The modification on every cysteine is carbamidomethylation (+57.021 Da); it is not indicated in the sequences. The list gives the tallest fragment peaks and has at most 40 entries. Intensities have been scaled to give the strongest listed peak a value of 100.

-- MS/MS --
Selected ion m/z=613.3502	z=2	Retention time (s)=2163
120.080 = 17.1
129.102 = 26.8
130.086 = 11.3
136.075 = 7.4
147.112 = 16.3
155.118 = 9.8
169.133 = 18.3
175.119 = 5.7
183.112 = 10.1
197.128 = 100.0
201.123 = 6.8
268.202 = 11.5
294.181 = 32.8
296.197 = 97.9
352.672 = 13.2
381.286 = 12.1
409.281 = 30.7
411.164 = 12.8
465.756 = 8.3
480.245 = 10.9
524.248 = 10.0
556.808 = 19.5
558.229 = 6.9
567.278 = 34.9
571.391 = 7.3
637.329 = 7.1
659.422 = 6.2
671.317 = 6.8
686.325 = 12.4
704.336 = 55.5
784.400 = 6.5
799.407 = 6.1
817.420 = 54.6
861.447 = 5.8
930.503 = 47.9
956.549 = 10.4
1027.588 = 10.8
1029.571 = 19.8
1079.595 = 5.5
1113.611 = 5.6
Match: [Delta:H(2)C(2)]-LGVLLHSGEFK
Confidence in the match: 0.75
Alternative assignments: none of these (confidence 0.25)
Labelled peaks: immonium F = 120.08 | y1-18 = 129.10 | y1-17 = 130.09 | y1 = 147.11 | a2 = 169.13 | b2 = 197.13 | a3 = 268.20 | y2 = 294.18 | b3 = 296.20 | y6^2 = 352.67 | a4 = 381.29 | b4 = 409.28 | int HSGE = 411.16 | y8^2 = 465.76 | y4 = 480.25 | y5 = 567.28 | b6 = 659.42 | y6-18 = 686.33 | y6 = 704.34 | y7-18 = 799.41 | y7 = 817.42 | y8 = 930.50 | y9 = 1029.57 | b10 = 1079.60

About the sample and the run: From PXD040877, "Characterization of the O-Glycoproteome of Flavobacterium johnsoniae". Species: Flavobacterium johnsoniae UW101. Sample details: strain: UW101; extract: SDS-PAGE gel bands, trypsin digest. The protease here was trypsin. Tandem mass spectra were obtained on Orbitrap Fusion Lumos.